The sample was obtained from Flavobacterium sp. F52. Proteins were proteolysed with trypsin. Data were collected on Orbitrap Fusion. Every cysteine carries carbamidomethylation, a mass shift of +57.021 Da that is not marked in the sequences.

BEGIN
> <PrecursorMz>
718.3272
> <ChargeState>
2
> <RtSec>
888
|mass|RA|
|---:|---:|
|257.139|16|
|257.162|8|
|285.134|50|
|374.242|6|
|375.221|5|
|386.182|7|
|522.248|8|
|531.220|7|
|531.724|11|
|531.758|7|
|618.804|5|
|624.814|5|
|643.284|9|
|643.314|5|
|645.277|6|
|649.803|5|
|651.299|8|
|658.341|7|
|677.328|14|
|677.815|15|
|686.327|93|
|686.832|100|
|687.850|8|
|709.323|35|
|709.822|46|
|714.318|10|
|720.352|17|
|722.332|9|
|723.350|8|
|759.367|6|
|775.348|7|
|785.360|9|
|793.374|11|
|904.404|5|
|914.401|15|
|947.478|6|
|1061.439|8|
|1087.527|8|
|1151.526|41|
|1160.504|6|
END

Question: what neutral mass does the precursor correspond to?
That works out to 1434.640 Da: (m/z − 1.00728) × 2.

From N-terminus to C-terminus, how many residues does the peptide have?
Its length is 12 residues.

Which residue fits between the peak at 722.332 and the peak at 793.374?
A difference of 71.042 is observed; it matches alanine (A), residue mass 71.037.

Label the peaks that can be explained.
y3 +VEK (375.221); y5 +EM(+15.99) (651.299); y6 +A (722.332); y7 +A (793.374); y10 +TEQ (1151.526); y11^2 +F (649.803); b2 +HF (285.134); b3 +T (386.182); b5 +EQ (643.284); b6 +A (714.318); b7 +A (785.360); b8 +E (914.401); b9 +M(+15.99) (1061.439); b9^2 (531.220); b10 +V (1160.504); b11^2 +E (645.277); y6-CH4SO (658.341); y8-NH3 (904.404); y10-CH4SO (1087.527); a2 (257.139); a6 (686.327); parent-H2O^2 (709.323); parent-NH3^2 (709.822)

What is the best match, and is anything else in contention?
HFTEQAAEM(+15.99)VEK
How sure: high

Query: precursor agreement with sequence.
The theoretical m/z is 718.3297, which gives an error of -3.5 ppm.

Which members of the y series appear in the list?
y3, y5, y6, y7, y10 and y11.

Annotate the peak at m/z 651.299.
The peak at m/z 651.299 belongs to y5, i.e. the last 5 residues (EMVEK), charge 1+.

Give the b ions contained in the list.
b2, b3, b5, b6, b7, b8, b9, b10 and b11.